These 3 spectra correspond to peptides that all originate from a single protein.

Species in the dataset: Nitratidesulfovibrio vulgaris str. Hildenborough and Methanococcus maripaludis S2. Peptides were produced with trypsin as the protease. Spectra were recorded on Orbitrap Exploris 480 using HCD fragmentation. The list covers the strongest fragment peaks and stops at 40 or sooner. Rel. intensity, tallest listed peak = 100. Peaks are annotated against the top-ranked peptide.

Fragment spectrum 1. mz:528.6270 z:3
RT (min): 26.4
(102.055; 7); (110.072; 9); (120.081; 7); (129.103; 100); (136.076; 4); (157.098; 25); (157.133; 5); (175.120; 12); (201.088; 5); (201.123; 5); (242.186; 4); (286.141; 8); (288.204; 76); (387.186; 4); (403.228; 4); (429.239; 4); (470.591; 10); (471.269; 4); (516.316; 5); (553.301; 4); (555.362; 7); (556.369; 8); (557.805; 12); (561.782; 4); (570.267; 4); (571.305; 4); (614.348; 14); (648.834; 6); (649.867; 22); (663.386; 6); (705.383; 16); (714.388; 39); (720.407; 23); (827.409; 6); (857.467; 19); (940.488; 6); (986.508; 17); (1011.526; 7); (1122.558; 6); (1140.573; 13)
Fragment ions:
E immonium: 102.055
H immonium: 110.072
F immonium: 120.081
a2: 129.103
b2: 157.098
y1: 175.120
internal-EA: 201.088
internal-LK: 242.186
b3: 286.141
y2: 288.204
y3: 403.228
y7²⁺: 429.239
y4: 516.316
y9²⁺: 557.805
y10²⁺: 614.348
b12²⁺: 648.834
y11²⁺: 649.867
y5: 663.386
b13²⁺: 705.383
y12²⁺: 714.388
y6: 720.407
y7: 857.467
y8: 986.508
Ranking:
  GVEALKEHGFLDIR	confident, 99%

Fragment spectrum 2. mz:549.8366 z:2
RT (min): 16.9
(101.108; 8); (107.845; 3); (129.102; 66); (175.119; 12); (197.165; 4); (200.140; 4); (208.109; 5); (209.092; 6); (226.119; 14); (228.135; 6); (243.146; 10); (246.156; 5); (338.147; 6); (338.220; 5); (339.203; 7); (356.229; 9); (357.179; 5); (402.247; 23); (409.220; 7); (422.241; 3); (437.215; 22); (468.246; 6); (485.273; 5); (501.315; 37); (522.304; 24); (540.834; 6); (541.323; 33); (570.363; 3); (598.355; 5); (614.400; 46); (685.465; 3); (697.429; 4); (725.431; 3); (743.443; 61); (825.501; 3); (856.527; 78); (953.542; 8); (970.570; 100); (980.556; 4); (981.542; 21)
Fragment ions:
a1: 101.108
y1: 175.119
internal-NL-CO: 200.140
b2-NH3: 226.119
internal-NL: 228.135
b2: 243.146
b3-H2O: 338.220
b3-NH3: 339.203
b3: 356.229
internal-NLE: 357.179
y4: 402.247
b4-NH3: 468.246
b4: 485.273
y5: 501.315
prec-H2O²⁺: 540.834
prec-NH3²⁺: 541.323
a5: 570.363
b5: 598.355
y6: 614.400
b6: 697.429
y7-H2O: 725.431
y7: 743.443
y8: 856.527
y9-NH3: 953.542
y9: 970.570
Ranking:
  KNLEIVGAVR	confident, 99%

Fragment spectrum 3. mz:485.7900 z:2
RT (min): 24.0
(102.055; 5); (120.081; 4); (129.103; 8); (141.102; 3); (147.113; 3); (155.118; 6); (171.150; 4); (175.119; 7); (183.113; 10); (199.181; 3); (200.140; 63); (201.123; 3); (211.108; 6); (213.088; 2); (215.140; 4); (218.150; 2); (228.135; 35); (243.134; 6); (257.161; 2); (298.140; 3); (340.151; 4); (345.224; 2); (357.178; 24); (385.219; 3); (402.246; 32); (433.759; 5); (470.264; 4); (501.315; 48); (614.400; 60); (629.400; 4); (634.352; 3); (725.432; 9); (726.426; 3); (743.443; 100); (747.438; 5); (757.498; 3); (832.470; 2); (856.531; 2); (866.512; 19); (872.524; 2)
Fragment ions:
E immonium: 102.055
y1: 175.119
a2: 200.140
b2-NH3: 211.108
internal-LE-CO: 215.140
b2: 228.135
internal-LE: 243.134
y2-NH3: 257.161
b3-NH3: 340.151
y3: 345.224
b3: 357.178
y4-NH3: 385.219
y4: 402.246
b4: 470.264
y5: 501.315
y6: 614.400
y7-H2O: 725.432
y7: 743.443
y8: 856.531
Ranking:
  NLEIVGAVR	confident, 99%

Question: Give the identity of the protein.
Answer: SAM (And some other nucleotide) binding motif (MMP1375, Q6LXH6, Methanococcus maripaludis).

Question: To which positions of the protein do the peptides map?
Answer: KNLEIVGAVR (130-139), NLEIVGAVR (131-139), GVEALKEHGFLDIR (222-235).

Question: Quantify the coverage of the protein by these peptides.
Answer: Coverage by residue: 24 of 292 (8%).